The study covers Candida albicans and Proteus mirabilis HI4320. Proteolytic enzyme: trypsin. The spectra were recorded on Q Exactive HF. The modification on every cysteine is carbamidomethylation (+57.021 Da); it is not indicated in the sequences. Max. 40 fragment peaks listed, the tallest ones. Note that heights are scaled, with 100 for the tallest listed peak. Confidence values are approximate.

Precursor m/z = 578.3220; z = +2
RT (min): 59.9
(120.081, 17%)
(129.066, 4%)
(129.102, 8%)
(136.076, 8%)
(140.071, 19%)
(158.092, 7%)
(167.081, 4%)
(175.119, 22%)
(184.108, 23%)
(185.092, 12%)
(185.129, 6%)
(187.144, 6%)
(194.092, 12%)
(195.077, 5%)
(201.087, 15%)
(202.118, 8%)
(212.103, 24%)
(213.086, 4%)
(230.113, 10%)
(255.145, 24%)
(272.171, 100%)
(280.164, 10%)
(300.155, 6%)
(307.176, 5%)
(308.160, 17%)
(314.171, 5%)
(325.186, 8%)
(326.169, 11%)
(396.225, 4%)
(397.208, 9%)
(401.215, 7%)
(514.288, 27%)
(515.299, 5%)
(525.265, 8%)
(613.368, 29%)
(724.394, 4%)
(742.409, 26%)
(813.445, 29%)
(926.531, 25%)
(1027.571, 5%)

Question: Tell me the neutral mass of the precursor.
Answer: 1154.629 Da, i.e. (m/z − 1.00728) × 2.

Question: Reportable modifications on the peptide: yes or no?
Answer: No, there is none to report.

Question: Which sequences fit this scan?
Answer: QTLAEVIEPR (high, 99%)

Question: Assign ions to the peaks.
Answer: [(272.171, "y2"), (613.368, "y5"), (813.445, "y7"), (742.409, "y6"), (926.531, "y8"), (212.103, "b2-H2O"), (255.145, "y2-NH3"), (175.119, "y1"), (201.087, "internal AE"), (326.169, "b3-NH3"), (230.113, "b2"), (397.208, "b4-NH3"), (202.118, "a2"), (325.186, "b3-H2O"), (525.265, "b5-H2O"), (158.092, "y1-NH3"), (401.215, "y3"), (300.155, "internal AEV"), (185.129, "internal LA"), (314.171, "internal LAE"), (1027.571, "y9"), (396.225, "b4-H2O"), (213.086, "b2-NH3"), (724.394, "y6-H2O")]